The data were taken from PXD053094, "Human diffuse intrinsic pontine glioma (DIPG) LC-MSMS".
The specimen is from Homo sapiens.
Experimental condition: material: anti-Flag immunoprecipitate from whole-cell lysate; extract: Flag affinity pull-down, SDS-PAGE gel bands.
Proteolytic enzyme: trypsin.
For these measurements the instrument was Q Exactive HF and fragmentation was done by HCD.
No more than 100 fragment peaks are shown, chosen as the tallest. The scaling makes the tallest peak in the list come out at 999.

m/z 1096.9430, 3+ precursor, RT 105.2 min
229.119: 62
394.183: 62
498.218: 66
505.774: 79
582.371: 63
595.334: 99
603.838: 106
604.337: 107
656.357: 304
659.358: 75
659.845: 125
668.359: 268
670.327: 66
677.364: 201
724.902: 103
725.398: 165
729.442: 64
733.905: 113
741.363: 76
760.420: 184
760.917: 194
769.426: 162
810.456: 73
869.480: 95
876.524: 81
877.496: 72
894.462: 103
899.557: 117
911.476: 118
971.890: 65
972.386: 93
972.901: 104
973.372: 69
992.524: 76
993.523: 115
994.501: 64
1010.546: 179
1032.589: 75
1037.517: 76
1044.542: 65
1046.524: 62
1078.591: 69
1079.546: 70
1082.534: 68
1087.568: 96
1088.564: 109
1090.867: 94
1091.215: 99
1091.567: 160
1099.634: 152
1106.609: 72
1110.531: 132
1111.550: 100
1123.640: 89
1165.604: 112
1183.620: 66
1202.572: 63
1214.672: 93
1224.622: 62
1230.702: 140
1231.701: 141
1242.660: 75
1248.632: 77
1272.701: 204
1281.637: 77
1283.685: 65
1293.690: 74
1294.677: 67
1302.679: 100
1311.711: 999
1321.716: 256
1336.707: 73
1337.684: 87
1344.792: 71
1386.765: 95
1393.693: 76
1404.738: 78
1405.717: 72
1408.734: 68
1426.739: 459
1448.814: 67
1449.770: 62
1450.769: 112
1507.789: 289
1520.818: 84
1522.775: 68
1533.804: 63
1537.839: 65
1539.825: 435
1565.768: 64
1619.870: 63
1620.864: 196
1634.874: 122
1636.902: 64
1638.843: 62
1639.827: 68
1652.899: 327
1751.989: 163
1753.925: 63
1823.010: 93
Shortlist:
1. QQHYLAGLVLTELAVILDPDAEGLFGLHKK [confident]
Molecular formula: C152H242N38O43 | Calculated mass: 3287.7918 Da | Precursor mass error: +4.7 ppm | Intensity explained: 60% | Protein match: Dedicator of cytokinesis protein 7 (DOCK7, Q96N67) | Residues: 1182-1211 | Protein's organism: Homo sapiens | Precursor neutral mass: 3287.807 Da | Order not shown by the fragments: Q1-H3, Y4-L5, G7-L8, T11-E12, A21-E22, G23-L24, G26-H28
Interpreted peaks:
| m/z | ion |
|---|---|
| 229.12 | LD internal |
| 394.18 | b3 |
| 505.77 | b9++ |
| 582.37 | y5 |
| 603.84 | b11-H2O++ |
| 604.34 | b11-NH3++ |
| 656.36 | y12++ |
| 668.36 | b12-H2O++ |
| 670.33 | b5 |
| 677.36 | b12++ |
| 724.90 | b13-H2O++ |
| 725.40 | b13-NH3++ |
| 729.44 | y6 |
| 733.91 | b13++ |
| 741.36 | b6 |
| 760.42 | b14-H2O++ |
| 760.92 | b14-NH3++ |
| 769.43 | b14++ |
| 810.46 | b15-NH3++ |
| 894.46 | b8-NH3 |
| 899.56 | y8 |
| 911.48 | b8 |
| 992.52 | b9-H2O |
| 993.52 | b9-NH3 |
| 1010.55 | b9 |
| 1099.63 | y10 |
| 1106.61 | b10-NH3 |
| 1123.64 | b10 |
| 1214.67 | y11 |
| 1293.69 | y12-H2O |
| 1294.68 | y12-NH3 |
| 1311.71 | y12 |
| 1336.71 | b12-NH3 |
| 1408.73 | y13-H2O |
| 1426.74 | y13 |
| 1448.81 | b13-H2O |
| 1449.77 | b13-NH3 |
| 1507.79 | b28++ |
| 1520.82 | b14-NH3 |
| 1522.78 | y14-NH3 |
| 1537.84 | b14 |
| 1539.83 | y14 |
| 1619.87 | b15-NH3 |
| 1634.87 | y15-H2O |
| 1636.90 | b15 |
| 1652.90 | y15 |
| 1751.99 | y16 |
| 1823.01 | y17 |